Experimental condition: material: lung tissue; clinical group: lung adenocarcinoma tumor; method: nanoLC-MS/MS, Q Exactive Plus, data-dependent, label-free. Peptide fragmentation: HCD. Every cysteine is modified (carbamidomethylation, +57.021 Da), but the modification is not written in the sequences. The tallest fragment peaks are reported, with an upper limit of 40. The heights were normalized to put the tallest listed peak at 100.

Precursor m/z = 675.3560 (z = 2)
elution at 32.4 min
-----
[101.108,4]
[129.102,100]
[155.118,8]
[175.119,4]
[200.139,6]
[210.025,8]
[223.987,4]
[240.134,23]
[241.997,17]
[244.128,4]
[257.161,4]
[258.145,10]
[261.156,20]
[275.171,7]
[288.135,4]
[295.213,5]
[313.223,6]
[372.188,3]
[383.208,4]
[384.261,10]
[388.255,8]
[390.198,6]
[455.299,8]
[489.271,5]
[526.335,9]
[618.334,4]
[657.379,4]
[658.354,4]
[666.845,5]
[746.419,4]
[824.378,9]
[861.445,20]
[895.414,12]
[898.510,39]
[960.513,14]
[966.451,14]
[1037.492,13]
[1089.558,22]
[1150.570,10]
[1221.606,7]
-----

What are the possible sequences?
KALAAAGYDVEKN - secure

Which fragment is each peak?
101.108: a1 | 200.139: b2 | 240.134: internal EK-H2O | 244.128: y2-NH3 | 258.145: internal EK | 261.156: y2 | 295.213: b3-H2O | 313.223: b3 | 372.188: y3-H2O | 384.261: b4 | 390.198: y3 | 455.299: b5 | 489.271: y4 | 526.335: b6 | 666.845: parent-NH3(2+) | 746.419: b8 | 824.378: y7 | 861.445: b9 | 895.414: y8 | 960.513: b10 | 966.451: y9 | 1037.492: y10 | 1089.558: b11 | 1150.570: y11 | 1221.606: y12

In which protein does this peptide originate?
Histone H1.4 (H1-4, P10412), residues 64 to 76 (not unique: other genes encoding it, 4).

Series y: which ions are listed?
y2, y3, y4, y7, y8, y9, y10, y11 and y12.